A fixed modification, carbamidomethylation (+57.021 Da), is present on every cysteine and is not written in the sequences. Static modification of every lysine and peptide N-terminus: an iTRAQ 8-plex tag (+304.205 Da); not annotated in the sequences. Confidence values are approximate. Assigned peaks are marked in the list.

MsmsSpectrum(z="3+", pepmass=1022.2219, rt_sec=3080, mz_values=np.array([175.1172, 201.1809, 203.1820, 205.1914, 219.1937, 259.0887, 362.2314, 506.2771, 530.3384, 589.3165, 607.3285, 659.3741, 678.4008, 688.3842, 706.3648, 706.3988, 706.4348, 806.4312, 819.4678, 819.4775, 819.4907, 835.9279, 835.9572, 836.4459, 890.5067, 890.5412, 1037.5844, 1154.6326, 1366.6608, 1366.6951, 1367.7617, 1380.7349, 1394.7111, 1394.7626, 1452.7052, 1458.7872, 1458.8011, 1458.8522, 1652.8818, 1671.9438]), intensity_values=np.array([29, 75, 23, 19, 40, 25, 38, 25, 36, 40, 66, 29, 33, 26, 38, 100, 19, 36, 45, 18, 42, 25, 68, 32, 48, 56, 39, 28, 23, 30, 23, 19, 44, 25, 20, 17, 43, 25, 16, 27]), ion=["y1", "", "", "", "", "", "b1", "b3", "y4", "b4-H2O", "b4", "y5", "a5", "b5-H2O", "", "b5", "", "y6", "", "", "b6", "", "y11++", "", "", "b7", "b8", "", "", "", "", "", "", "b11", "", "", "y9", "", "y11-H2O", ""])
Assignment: GGSTVIAFIEDPDGYKFELLER (high)
Modified residues: only the fixed ones | Formula: C126[13C]14H218N32[15N]2O42 | Theoretical neutral mass: 3063.6378 Da | Intensity explained: 53% | Bonds covered: 13 of 21 | Observed mass: 3063.644 Da | Residues the ladder does not order: G2-S3, I9-D11, P12-D13, G14-K16, L19-E21

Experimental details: The sample derives from Arachis hypogaea. Sample details: run type: fraction series; material: shell; extract: high-pH reversed-phase peptide fraction; itraq channels: mixed treatment conditions. Digestion: trypsin. Acquired on TripleTOF 5600.